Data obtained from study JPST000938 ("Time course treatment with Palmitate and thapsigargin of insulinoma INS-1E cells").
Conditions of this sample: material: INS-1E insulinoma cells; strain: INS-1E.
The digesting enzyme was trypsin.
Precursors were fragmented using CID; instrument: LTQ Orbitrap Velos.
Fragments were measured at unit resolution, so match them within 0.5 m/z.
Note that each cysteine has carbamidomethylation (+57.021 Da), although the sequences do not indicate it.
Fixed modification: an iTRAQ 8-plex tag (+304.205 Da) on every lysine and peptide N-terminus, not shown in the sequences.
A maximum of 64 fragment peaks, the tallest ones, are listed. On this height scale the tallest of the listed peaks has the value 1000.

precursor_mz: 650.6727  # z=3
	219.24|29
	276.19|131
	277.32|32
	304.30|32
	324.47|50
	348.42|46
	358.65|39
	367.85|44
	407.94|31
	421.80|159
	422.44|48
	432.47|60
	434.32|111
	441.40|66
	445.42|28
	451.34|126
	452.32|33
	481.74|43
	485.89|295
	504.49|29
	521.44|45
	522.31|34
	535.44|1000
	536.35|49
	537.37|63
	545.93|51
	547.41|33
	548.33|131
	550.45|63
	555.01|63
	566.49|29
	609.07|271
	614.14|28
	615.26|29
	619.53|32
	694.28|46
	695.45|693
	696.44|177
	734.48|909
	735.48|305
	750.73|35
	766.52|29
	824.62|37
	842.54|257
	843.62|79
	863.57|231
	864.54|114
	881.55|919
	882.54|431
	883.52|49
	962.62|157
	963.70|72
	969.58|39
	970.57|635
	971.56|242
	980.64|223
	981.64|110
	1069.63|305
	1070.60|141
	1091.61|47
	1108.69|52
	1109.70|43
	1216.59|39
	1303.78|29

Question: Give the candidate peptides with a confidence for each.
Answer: {"ENFFQVFSPVFER": 0.99}

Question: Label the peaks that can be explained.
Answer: 304.30 = y(2), 451.34 = y(3), 550.45 = y(4), 734.48 = y(6), 367.85 = y(6)++, 881.55 = y(7), 441.40 = y(7)++, 980.64 = y(8), 1108.69 = y(9), 555.01 = y(9)++, 434.32 = b(1), 548.33 = b(2), 695.45 = b(3), 842.54 = b(4), 421.80 = b(4)++, 970.57 = b(5), 485.89 = b(5)++, 1069.63 = b(6), 535.44 = b(6)++, 1216.59 = b(7), 609.07 = b(7)++, 1303.78 = b(8), 863.57 = y(7)-H2O, 962.62 = y(8)-H2O, 1091.61 = y(9)-NH3, 452.32 = y(3) isotope, 696.44 = b(3) isotope, 735.48 = y(6) isotope, 843.62 = b(4) isotope, 864.54 = y(7)-H2O isotope, 882.54 = y(7) isotope, 963.70 = y(8)-H2O isotope, 971.56 = b(5) isotope, 981.64 = y(8) isotope, 1070.60 = b(6) isotope, 1109.70 = y(9) isotope

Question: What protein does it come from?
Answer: DnaJ homolog subfamily C member 2 (Dnajc2, Q7TQ20, Rattus norvegicus), residues 176 to 188 (not unique: other genes encoding it, 1).

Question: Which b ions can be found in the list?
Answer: b1, b2, b3, b4, b5, b6, b7 and b8.

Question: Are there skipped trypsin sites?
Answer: No missed cleavages.